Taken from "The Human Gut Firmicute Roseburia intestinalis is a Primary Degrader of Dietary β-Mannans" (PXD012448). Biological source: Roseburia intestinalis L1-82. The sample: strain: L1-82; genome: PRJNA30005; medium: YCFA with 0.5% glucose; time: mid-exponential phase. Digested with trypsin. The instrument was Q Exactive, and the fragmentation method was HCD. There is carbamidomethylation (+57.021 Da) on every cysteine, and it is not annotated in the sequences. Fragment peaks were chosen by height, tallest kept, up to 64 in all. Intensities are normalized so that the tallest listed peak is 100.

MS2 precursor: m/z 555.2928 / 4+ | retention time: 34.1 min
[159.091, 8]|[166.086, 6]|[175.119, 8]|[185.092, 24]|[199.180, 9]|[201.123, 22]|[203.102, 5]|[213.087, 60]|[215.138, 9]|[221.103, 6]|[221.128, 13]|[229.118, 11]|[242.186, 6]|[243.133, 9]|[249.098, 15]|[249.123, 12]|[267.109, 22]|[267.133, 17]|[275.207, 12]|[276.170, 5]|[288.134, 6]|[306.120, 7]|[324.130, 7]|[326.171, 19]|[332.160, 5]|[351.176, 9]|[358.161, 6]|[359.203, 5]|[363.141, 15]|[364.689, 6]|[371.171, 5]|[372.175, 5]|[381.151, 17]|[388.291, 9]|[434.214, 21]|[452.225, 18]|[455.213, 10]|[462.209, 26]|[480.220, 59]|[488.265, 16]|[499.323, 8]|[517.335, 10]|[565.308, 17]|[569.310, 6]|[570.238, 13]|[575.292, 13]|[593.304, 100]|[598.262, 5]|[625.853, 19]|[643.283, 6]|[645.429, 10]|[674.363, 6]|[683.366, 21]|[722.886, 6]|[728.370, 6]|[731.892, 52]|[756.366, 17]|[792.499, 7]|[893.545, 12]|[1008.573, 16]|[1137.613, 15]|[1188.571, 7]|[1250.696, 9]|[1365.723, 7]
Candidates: {"EHGGVLYPDLEDTFKELKK": 0.99}
Modifications: none
Molecular formula: C101H156N24O32
Theoretical neutral mass: 2217.1317 Da
Matched intensity: 86%
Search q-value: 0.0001
Neutral mass: 2217.142 Da
What each peak is:
185.092: PD-CO internal
201.123: DL-CO internal
213.087: PD internal
215.138: LE-CO internal
221.128: TF-CO internal
229.118: DL internal
242.186: LK internal
243.133: LE internal
249.098: b2-H2O
249.123: TF internal
267.109: b2
275.207: y2
276.170: FK internal
306.120: b3-H2O
324.130: b3
326.171: PDL internal
351.176: HGGV internal
358.161: DLE internal
363.141: b4-H2O
381.151: b4
388.291: y3
452.225: a5
455.213: PDLE internal
462.209: b5-H2O
480.220: b5
488.265: y12^3
499.323: y4-H2O
517.335: y4
565.308: a6
569.310: y9^2
570.238: PDLED internal
575.292: b6-H2O
593.304: b6
625.853: y10^2
645.429: y5
674.363: y11-H2O^2
683.366: y11^2
722.886: y12-H2O^2
728.370: a7
731.892: y12^2
756.366: b7
792.499: y6
893.545: y7
1008.573: y8
1137.613: y9
1250.696: y10
1365.723: y11